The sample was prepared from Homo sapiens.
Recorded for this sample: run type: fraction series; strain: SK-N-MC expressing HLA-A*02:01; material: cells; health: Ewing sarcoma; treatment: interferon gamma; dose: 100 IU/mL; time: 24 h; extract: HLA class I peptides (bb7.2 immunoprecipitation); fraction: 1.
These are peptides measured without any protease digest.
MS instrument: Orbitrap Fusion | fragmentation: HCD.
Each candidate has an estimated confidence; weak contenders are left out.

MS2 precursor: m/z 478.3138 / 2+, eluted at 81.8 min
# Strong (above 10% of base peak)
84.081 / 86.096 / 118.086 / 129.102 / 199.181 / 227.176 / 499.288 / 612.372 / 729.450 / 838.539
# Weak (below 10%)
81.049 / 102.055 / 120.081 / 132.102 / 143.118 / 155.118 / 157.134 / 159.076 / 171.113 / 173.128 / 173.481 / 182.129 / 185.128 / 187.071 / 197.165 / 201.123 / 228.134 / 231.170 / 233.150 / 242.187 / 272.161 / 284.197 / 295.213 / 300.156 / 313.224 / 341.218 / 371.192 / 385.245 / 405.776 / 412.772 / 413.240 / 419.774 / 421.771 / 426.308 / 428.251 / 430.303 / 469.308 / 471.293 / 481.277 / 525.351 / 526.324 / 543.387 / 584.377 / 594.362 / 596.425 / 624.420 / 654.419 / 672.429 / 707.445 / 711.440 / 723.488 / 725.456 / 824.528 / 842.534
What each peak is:
118.086 → y1 +V
231.170 → y2 +L
430.303 → y4 +KA
543.387 → y5 +L
672.429 → y6 +E
729.450 → y7 +G
842.534 → y8 +L
421.771 → y8++
227.176 → b2 +LL
284.197 → b3 +G
413.240 → b4 +E
526.324 → b5 +L
654.419 → b6 +K
725.456 → b7 +A
838.539 → b8 +L
419.774 → b8++
711.440 → y7-H2O
824.528 → y8-H2O
707.445 → b7-H2O
199.181 → a2
385.245 → a4
469.308 → precursor-H2O++
143.118 → LG-CO internal
157.134 → AL-CO internal
159.076 → GE-CO internal
171.113 → LG internal
185.128 → AL internal
187.071 → GE internal
242.187 → LK internal
300.156 → LGE internal
313.224 → LKA internal
426.308 → LKAL internal
428.251 → GELK internal
84.081 → K-NH3 immonium
86.096 → L/I immonium
102.055 → E immonium
Match: LLGELKALV
ID confidence: firm, 99%
Could also be: none
PTMs: none
Formula: C45H82N10O12
Theoretical neutral mass: 954.6114 Da
Precursor mass error: +1.8 ppm